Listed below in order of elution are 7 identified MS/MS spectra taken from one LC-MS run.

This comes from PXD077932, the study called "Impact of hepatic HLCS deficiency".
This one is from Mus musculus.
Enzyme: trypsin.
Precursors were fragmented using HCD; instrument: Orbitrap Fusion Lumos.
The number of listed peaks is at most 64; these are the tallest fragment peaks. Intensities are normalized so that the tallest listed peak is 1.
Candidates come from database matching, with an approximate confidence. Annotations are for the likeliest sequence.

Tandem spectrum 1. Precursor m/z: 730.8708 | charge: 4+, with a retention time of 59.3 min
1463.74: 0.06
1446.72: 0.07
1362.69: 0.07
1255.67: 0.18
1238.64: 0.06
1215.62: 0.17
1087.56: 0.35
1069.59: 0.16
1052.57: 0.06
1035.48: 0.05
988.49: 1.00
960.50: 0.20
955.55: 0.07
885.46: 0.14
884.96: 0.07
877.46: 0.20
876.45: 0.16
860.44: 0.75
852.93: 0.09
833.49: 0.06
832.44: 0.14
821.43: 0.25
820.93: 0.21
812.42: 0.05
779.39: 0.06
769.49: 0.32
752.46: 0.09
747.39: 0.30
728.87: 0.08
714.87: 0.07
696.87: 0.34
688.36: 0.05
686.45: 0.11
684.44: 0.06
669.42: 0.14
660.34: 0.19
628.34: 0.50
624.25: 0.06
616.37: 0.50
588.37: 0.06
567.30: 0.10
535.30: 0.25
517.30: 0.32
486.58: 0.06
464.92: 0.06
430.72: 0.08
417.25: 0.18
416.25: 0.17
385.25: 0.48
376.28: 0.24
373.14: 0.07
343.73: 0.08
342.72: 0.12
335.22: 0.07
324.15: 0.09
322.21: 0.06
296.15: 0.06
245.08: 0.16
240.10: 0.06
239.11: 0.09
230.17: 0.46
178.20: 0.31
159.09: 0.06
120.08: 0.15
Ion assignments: 120.08 (F immonium); 159.09 (W immonium); 230.17 (tag ion); 239.11 (TH internal); 245.08 (DE internal); 296.15 (HW-CO internal); 324.15 (HW internal); 335.22 (y4-NH3(2+)); 343.73 (y4(2+)); 373.14 (DEQ internal); 376.28 (y1); 385.25 (y5-CH4SO(2+)); 416.25 (b1); 417.25 (y5(2+)); 517.30 (b2); 535.30 (y8-CH4SO(2+)); 567.30 (y8(2+)); 588.37 (a3); 616.37 (b3); 628.34 (y9-CH4SO(2+)); 660.34 (y9(2+)); 669.42 (y4-NH3); 686.45 (y4); 696.87 (y10-CH4SO(2+)); 728.87 (y10(2+)); 747.39 (y11-CH4SO(2+)); 769.49 (y5-CH4SO); 779.39 (y11(2+)); 820.93 (y12-CH4SO(2+)); 821.43 (y12-CH4SO(2+) iso1); 832.44 (a5); 833.49 (y5); 852.93 (y12(2+)); 860.44 (b5); 955.55 (y7-CH4SO); 960.50 (a6); 988.49 (b6); 1035.48 (b15-NH3(2+)); 1069.59 (y8-CH4SO); 1087.56 (b7); 1215.62 (b8); 1255.67 (y9-CH4SO); 1362.69 (b9); 1446.72 (b10-NH3); 1463.74 (b10)
First choice: [TMT6plex]-WTVDEQVQFTHWNADM[Oxidation]PGRK[TMT6plex] isolated at M+1, probability 99%
Monoisotopic mass: 2918.4539 Da; Source protein: Macrophage mannose receptor 1 (Mrc1, Q61830); Order taken from the database: D4-E5, N13-D15, P17-R19

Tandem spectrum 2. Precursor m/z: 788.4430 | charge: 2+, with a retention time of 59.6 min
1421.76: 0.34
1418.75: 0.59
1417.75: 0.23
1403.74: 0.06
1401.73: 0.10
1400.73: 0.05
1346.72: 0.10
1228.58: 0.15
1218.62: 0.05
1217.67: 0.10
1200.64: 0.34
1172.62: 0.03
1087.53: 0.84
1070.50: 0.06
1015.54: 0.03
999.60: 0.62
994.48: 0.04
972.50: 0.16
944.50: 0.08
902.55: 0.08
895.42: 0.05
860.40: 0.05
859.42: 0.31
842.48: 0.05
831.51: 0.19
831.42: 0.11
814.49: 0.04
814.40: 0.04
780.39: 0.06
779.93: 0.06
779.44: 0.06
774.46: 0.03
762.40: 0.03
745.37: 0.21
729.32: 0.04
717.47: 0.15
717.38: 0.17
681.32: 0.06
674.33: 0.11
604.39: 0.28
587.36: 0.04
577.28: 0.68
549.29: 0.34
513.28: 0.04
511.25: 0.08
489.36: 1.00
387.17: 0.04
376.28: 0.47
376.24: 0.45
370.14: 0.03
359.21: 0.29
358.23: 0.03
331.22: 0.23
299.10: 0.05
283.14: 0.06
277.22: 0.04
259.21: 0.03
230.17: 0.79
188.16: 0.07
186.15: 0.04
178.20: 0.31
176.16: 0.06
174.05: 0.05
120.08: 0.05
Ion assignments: 230.17 (tag ion); 283.14 (PAN internal); 331.22 (a1); 359.21 (b1); 376.28 (y1); 387.17 (W[Dioxidation]PA internal); 489.36 (y2); 511.25 (PANLD internal); 549.29 (a2); 577.28 (b2); 587.36 (y3-NH3); 604.39 (y3); 674.33 (b3); 717.38 (a4); 717.47 (y4); 745.37 (b4); 779.44 (precursor-H2O(2+)); 779.93 (precursor-NH3(2+)); 814.49 (y5-NH3); 831.42 (a5); 831.51 (y5); 859.42 (b5); 902.55 (y6); 944.50 (a6); 972.50 (b6); 999.60 (y7); 1070.50 (b7-NH3); 1087.53 (b7); 1200.64 (y8-NH3); 1217.67 (y8)
First choice: [TMT6plex]-EW[Dioxidation]PANLDLK[TMT6plex], probability 90%
Monoisotopic mass: 1574.8710 Da; Source protein: Carbamoyl-phosphate synthase [ammonia], mitochondrial (Cps1, Q8C196); Order taken from the database: none

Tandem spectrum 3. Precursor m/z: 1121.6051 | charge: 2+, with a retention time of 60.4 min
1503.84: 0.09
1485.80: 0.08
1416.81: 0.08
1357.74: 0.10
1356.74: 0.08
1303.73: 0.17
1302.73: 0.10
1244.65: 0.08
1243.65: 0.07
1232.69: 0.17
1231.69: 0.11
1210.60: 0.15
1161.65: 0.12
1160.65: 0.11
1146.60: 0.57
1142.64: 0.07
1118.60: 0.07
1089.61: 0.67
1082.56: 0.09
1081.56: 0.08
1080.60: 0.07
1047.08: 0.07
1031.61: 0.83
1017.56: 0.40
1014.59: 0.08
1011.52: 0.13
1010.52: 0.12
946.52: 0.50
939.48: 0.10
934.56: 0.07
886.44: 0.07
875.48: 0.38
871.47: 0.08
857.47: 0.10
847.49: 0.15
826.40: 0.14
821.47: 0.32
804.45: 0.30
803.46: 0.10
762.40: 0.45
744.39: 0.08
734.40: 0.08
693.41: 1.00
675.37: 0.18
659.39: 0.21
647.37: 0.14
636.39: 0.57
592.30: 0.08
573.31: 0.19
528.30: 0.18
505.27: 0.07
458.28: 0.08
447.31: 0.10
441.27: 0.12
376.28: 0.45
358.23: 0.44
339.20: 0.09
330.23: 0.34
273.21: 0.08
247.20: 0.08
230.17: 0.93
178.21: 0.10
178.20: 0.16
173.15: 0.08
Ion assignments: 230.17 (tag ion); 330.23 (a1); 339.20 (PIQ internal); 358.23 (b1); 376.28 (y1); 441.27 (b2-CH4SO); 505.27 (b2); 528.30 (b3-CH4SO); 592.30 (b3); 636.39 (y3); 675.37 (b4-CH4SO); 693.41 (y4); 762.40 (b5-CH4SO); 804.45 (y5-NH3); 821.47 (y5); 826.40 (b5); 875.48 (b6-CH4SO); 934.56 (y6); 939.48 (b6); 946.52 (b7-CH4SO); 1010.52 (b7); 1011.52 (b7 iso1); 1014.59 (y7-NH3); 1017.56 (b8-CH4SO); 1031.61 (y7); 1081.56 (b8); 1082.56 (b8 iso1); 1142.64 (y8-H2O); 1146.60 (b9-CH4SO); 1160.65 (y8); 1161.65 (y8 iso1); 1210.60 (b9); 1231.69 (y9); 1232.69 (y9 iso1); 1243.65 (b10-CH4SO); 1244.65 (b10-CH4SO iso1); 1302.73 (y10); 1303.73 (y10 iso1); 1356.74 (b11-CH4SO); 1357.74 (b11-CH4SO iso1)
First choice: [TMT6plex]-QM[Oxidation]SFSLAAEPIQGPYK[TMT6plex] isolated at M+1, probability 99%
Monoisotopic mass: 2240.1917 Da; Order taken from the database: F4-S5, P14-Y15

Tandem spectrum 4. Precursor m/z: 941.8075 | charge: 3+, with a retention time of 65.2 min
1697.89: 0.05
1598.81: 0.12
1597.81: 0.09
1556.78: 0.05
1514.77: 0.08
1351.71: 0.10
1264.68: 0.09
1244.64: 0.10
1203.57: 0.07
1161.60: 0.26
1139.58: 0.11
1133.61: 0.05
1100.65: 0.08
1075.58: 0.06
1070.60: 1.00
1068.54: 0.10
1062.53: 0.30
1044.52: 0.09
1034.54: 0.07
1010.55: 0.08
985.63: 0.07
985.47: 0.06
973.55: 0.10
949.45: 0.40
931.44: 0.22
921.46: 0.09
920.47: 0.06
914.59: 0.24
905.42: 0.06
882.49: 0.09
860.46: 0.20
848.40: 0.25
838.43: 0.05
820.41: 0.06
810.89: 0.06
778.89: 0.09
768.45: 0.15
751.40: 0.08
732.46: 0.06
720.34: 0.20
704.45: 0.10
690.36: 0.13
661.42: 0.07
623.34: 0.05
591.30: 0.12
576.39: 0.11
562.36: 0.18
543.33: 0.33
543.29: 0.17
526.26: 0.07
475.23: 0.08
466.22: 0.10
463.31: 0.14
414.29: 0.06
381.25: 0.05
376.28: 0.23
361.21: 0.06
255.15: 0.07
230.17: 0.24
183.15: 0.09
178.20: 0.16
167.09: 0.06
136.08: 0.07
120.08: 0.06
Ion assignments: 120.08 (F immonium); 136.08 (Y immonium); 230.17 (tag ion); 255.15 (y2-NH3); 361.21 (b1); 381.25 (PLGL internal); 526.26 (y5-NH3); 543.29 (y5); 591.30 (b3); 690.36 (y6); 720.34 (b4); 848.40 (b5); 860.46 (y8); 931.44 (b6-H2O); 949.45 (b6); 973.55 (y9); 1034.54 (a7); 1044.52 (b7-H2O); 1062.53 (b7); 1070.60 (y10); 1133.61 (a8); 1161.60 (b8); 1244.64 (b9-CH4SO); 1264.68 (y12); 1351.71 (y13); 1514.77 (y14); 1597.81 (y15-CH4SO); 1598.81 (y15-CH4SO iso1)
First choice: [TMT6plex]-MTEEQTLVM[Oxidation]YSGHPLGLFPSSPR isolated at M+1, probability 99%
Monoisotopic mass: 2821.3982 Da; Source protein: Urocanate hydratase (Uroc1, Q8VC12); Order taken from the database: T2-E3, G12-H13, G16-L17, P19-R23

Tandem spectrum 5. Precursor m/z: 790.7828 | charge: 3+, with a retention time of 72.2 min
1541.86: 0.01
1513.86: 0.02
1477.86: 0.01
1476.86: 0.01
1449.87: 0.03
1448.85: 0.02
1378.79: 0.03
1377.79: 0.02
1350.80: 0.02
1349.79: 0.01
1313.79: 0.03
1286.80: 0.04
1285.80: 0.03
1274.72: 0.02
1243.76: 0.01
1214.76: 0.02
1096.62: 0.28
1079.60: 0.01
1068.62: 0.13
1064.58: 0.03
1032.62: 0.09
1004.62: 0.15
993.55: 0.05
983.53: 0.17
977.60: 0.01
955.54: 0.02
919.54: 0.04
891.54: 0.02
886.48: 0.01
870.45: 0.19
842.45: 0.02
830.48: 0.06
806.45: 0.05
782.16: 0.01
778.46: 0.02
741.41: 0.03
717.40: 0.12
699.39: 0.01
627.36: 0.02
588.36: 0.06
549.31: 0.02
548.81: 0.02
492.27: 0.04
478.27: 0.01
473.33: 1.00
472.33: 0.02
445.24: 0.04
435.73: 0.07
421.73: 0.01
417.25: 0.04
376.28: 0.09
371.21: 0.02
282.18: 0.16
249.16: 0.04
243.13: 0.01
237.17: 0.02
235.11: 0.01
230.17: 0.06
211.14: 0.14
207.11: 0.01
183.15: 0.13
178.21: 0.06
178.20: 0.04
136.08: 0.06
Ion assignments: 136.08 (Y immonium); 183.15 (PL-CO internal); 207.11 (AY-CO internal); 211.14 (PL internal); 230.17 (tag ion); 235.11 (AY internal); 237.17 (y2(2+)); 243.13 (EL internal); 282.18 (PLA internal); 371.21 (b6(2+)); 376.28 (y1); 435.73 (b7(2+)); 445.24 (PLAY internal); 473.33 (y2); 492.27 (b8(2+)); 548.81 (b9(2+)); 549.31 (b9(2+) iso1); 588.36 (y3); 627.36 (b5); 699.39 (y4-H2O); 717.40 (y4); 741.41 (b6); 806.45 (b7-CH4SO); 830.48 (y5); 842.45 (a7); 870.45 (b7); 919.54 (b8-CH4SO); 955.54 (a8); 983.53 (b8); 993.55 (y6); 1032.62 (b9-CH4SO); 1064.58 (y7); 1068.62 (a9); 1079.60 (b9-NH3); 1096.62 (b9); 1274.72 (y9); 1313.79 (b12-CH4SO); 1349.79 (a12); 1377.79 (b12); 1378.79 (b12 iso1); 1476.86 (b13-CH4SO); 1477.86 (b13-CH4SO iso1)
First choice: M[Oxidation]LRPLNELLPLAYIEDPK[TMT6plex], probability 95%
Monoisotopic mass: 2369.3231 Da; Source protein: Murinoglobulin-1 (Mug1, P28665); Order taken from the database: M1-L5, P10-L11

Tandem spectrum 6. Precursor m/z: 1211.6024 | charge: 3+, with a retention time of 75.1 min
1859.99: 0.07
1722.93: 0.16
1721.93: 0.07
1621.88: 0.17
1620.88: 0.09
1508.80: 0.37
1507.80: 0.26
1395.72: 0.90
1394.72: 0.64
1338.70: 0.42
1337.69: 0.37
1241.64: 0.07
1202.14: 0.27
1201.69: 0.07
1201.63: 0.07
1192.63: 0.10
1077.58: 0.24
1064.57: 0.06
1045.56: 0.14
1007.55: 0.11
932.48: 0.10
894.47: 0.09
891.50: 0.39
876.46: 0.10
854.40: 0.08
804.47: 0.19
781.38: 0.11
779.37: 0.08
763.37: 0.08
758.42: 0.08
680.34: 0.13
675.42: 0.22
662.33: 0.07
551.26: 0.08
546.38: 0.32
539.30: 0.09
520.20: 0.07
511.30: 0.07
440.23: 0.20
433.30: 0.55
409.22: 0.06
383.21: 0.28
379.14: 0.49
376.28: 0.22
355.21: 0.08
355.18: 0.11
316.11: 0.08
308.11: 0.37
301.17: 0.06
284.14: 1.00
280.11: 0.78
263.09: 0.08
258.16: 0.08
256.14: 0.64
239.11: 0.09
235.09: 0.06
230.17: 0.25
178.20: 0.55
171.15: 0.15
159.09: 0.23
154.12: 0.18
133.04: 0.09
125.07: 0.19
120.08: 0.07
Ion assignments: 120.08 (F immonium); 133.04 (a1); 159.09 (W immonium); 230.17 (tag ion); 239.11 (TH internal); 256.14 (PW-CO internal); 280.11 (a2); 284.14 (PW internal); 308.11 (b2); 316.11 (AED internal); 355.18 (APW internal); 376.28 (y1); 379.14 (b3); 383.21 (PWV internal); 433.30 (y2); 440.23 (PWVG internal); 539.30 (y7(2+)); 546.38 (y3); 675.42 (y4); 804.47 (y5); 891.50 (y6); 1077.58 (y7); 1192.63 (y20-NH3(2+)); 1337.69 (y9); 1338.70 (y9 iso1); 1394.72 (y10); 1395.72 (y10 iso1); 1507.80 (y11); 1508.80 (y11 iso1); 1620.88 (y12); 1721.93 (y13)
First choice: C[Carbamidomethyl]FAPWVGVAEDPVTGSTHTLLGPYWSEELGK[TMT6plex], probability 90%
Monoisotopic mass: 3631.7860 Da; Source protein: Phenazine biosynthesis-like domain-containing protein 2 (Pbld2, Q9CXN7); Order taken from the database: C1-F2, P4-H18, P23-Y24

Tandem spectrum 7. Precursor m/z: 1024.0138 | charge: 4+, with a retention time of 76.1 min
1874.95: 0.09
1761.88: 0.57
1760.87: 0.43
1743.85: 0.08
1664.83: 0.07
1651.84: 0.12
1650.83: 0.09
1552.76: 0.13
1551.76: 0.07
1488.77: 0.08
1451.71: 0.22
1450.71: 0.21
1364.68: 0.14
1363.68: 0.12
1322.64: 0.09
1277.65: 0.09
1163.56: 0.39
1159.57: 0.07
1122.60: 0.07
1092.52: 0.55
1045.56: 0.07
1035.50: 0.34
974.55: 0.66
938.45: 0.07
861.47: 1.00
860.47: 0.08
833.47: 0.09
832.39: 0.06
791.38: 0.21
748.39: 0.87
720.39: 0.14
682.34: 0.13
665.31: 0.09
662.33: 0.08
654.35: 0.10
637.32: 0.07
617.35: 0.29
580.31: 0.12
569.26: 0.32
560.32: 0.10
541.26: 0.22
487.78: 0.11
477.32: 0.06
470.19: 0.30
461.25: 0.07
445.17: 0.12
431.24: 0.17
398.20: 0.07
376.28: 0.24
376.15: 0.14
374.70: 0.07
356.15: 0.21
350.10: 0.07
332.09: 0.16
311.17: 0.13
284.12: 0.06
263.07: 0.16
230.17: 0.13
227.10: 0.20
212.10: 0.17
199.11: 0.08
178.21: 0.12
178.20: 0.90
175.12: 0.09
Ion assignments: 175.12 (y1); 199.11 (PE-CO internal); 212.10 (PN internal); 227.10 (PE internal); 230.17 (tag ion); 263.07 (M[Oxidation]D internal); 311.17 (PNV internal); 332.09 (M[Oxidation]DS-H2O internal); 350.10 (M[Oxidation]DS internal); 356.15 (PEE internal); 376.15 (IM[Oxidation]D internal); 398.20 (PNVS internal); 461.25 (y4); 470.19 (PEEN internal); 560.32 (b4); 569.26 (PEENV internal); 617.35 (b5); 682.34 (y13(2+)); 720.39 (a6); 748.39 (b6); 791.38 (y7); 833.47 (a7); 861.47 (b7); 938.45 (y8); 974.55 (b8); 1035.50 (y9); 1092.52 (y10); 1163.56 (y11); 1363.68 (y13); 1364.68 (precursor(3+)); 1450.71 (y14); 1451.71 (y14 iso1); 1551.76 (b13); 1552.76 (b13 iso1); 1650.83 (b14); 1651.84 (b14 iso1); 1743.85 (y17-NH3); 1760.87 (y17); 1761.88 (y17 iso1)
First choice: [TMT6plex]-ASATGMIIM[Oxidation]DSVEVPEENVLPNVSSLAGPFGC[Carbamidomethyl]LNTAR isolated at M+1, probability 90%
Monoisotopic mass: 4091.0216 Da; Source protein: Glutaryl-CoA dehydrogenase, mitochondrial (Gcdh, Q60759); Order taken from the database: A1-T4, M9-E13, P15-L20, P21-V23, S25-L26, G31-L33, N34-A36